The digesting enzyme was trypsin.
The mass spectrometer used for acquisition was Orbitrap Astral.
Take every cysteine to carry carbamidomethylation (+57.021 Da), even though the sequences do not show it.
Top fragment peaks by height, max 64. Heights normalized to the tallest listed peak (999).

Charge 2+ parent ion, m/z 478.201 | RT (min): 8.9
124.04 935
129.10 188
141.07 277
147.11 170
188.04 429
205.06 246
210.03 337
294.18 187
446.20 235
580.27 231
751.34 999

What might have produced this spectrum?
GM[+15.9949]GNGDNFK
P(correct): 99%

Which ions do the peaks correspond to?
129.10 [y1-H2O], 141.07 [b2-CH4SO], 147.11 [y1], 205.06 [b2], 294.18 [y2], 446.20 [prec-CH4SO++], 580.27 [y5], 751.34 [y7]

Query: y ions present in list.
y1, y2, y5 and y7.

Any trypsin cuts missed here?
Count: 0.

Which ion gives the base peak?
The identity of the m/z 751.34 peak is y7: the last 7 residues (GNGDNFK), charge 1+.